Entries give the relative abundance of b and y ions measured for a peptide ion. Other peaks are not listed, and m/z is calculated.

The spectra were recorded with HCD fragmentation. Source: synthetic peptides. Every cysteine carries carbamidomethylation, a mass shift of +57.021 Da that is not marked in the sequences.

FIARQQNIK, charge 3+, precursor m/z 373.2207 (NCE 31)
147.113 43 y1+
260.197 11 y2+
261.160 4 b2+
374.240 5 y3+
393.733 4 y6++
429.251 100 y7++
485.793 50 y8++
502.298 2 y4+
630.357 5 y5+
744.415 1 b6+
786.458 1 y6+
857.495 3 y7+
858.458 3 b7+

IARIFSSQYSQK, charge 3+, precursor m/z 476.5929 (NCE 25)
147.113 9 y1+
185.128 6 b2+
227.660 1 b4++
263.137 8 y4++
275.171 5 y2+
301.195 9 b5++
327.166 9 y5++
341.230 8 b3+
344.711 10 b6++
362.203 34 y3+
370.682 8 y6++
388.227 8 b7++
414.198 4 y7++
452.256 9 b8++
454.314 10 b4+
525.267 92 y4+
533.788 1 b9++
577.304 1 b10++
601.382 30 b5+
622.325 26 y10++
653.325 32 y5+
657.844 100 y11++
688.414 34 b6+
740.357 28 y6+
775.446 23 b7+
827.389 20 y7+
903.505 19 b8+
974.458 1 y8+

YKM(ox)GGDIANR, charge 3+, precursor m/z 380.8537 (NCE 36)
175.119 39 y1+
289.162 23 y2+
292.166 9 b2+
334.639 1 b6++
360.199 100 y3+
439.201 2 b3+
473.283 20 y4+
489.245 3 y9++
553.244 1 b5+
588.310 4 y5+
668.271 6 b6+
702.353 8 y7+

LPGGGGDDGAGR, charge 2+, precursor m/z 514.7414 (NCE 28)
175.119 1 y1+
211.144 4 b2+
232.140 1 y2+
268.166 1 b3+
303.178 1 y3+
324.141 1 y7++
325.187 1 b4+
352.652 1 y8++
360.199 4 y4+
381.162 1 y9++
382.208 1 b5+
409.673 1 y10++
439.230 1 b6+
458.199 100 y11++
475.226 3 y5+
554.257 1 b7+
590.253 1 y6+
647.274 1 y7+
669.284 1 b8+
704.296 2 y8+
761.317 4 y9+
797.342 1 b10+
818.339 18 y10+
854.364 1 b11+
915.391 3 y11+

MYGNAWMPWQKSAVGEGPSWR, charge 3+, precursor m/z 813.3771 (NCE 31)
175.119 11 y1+
295.111 23 b2+
352.133 12 b3+
466.175 7 b4+
537.213 14 b5+
545.283 8 y4+
587.304 8 y11++
602.305 38 y5+
651.333 6 y12++
723.292 10 b6+
731.347 10 y6+
744.373 10 y13++
788.369 68 y7+
792.900 100 y14++
854.332 2 b7+
858.420 30 y15++
887.437 33 y8+
951.459 14 y16++
958.474 14 y9+
986.978 11 y17++
1043.999 5 y18++
1045.506 40 y10+
1072.510 27 y19++
1154.042 4 y20++
1173.601 18 y11+
1301.660 12 y12+
1487.739 4 y13+
1584.792 21 y14+
1715.832 3 y15+